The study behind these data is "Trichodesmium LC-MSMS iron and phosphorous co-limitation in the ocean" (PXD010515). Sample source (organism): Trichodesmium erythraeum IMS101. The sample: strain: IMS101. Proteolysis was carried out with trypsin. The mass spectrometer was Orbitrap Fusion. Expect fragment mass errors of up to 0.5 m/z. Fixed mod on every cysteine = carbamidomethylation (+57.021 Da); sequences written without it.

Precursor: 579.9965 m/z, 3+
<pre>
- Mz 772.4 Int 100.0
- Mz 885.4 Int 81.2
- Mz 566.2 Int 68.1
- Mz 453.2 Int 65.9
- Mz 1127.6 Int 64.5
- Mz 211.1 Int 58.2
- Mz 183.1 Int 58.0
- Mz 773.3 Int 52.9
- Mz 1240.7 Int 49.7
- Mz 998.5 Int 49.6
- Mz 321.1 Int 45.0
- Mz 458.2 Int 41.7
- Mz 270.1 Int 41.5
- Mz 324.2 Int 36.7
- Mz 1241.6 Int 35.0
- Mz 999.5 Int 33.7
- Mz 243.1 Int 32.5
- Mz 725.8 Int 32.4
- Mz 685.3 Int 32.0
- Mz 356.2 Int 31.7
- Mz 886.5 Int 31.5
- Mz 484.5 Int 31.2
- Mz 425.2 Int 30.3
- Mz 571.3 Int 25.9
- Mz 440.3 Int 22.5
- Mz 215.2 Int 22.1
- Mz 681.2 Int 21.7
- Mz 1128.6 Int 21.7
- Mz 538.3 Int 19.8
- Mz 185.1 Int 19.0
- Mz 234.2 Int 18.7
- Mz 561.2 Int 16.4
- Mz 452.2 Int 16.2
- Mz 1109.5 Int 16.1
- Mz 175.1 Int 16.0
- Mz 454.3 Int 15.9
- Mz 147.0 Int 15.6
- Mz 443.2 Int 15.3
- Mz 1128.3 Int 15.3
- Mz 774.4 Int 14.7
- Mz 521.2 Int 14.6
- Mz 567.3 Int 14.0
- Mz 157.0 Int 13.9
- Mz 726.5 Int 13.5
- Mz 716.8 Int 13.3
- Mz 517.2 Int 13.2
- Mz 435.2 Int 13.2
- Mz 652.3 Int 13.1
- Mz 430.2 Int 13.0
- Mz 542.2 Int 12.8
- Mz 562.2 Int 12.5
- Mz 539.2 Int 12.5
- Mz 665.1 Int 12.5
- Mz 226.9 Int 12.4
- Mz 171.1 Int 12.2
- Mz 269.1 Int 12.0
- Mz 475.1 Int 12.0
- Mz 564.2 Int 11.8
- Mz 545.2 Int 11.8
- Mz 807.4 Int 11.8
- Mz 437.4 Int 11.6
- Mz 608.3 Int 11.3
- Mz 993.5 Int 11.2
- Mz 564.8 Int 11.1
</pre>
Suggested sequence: SSIPLLELISNLHSSK
Certainty: 99%
Close rivals: nothing close
Modified residues: none; Monoisotopic mass: 1736.9672 Da; Explained intensity: 49%; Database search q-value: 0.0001; Protein match: HAD-superfamily hydrolase, subfamily IA, variant 3 (Tery_4648, Q10VV6); Neutral mass: 1736.968 Da
Annotated peaks:
y7: 772.4
y8: 885.4
y10: 1127.6
y7 13C: 773.3
y11: 1240.7
y9: 998.5
y3: 321.1
y4: 458.2
b3-H2O: 270.1
y11 13C: 1241.6
y9 13C: 999.5
y13²⁺: 725.8
y6: 685.3
y8 13C: 886.5
y5: 571.3
y4-H2O: 440.3
y2: 234.2
y12³⁺: 452.2
b2: 175.1
y1 or a2: 147.0
y8²⁺: 443.2
b2-H2O: 157.0
y10²⁺: 564.2